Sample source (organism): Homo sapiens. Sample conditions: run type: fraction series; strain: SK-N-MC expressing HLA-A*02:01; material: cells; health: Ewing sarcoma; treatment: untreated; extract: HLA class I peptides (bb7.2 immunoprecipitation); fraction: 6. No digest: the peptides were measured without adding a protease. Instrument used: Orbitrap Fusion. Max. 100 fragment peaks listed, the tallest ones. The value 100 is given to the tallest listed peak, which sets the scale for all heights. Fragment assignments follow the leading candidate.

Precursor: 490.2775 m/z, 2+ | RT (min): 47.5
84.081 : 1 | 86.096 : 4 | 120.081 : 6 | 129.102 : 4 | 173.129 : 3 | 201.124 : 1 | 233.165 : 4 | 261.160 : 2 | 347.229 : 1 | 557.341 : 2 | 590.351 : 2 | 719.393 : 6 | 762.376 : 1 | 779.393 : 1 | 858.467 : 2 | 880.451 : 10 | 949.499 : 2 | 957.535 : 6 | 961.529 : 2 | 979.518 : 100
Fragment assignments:
ion	m/z
y3 +KTV	347.229
y6 +SGV	590.351
y7 +E	719.393
b2 +FL	261.160
y2-H2O	201.124
a2	233.165
imm K-NH3	84.081
imm L/I	86.096
imm F	120.081
ID: FLESGVKTV
Est. probability: 0.90
Mods: none | Elemental formula: C45H74N10O14 | Bond coverage: 3 of 8 | Taxon: Homo sapiens | Stretches of unproven order: F1-L2, S4-V6, K7-V9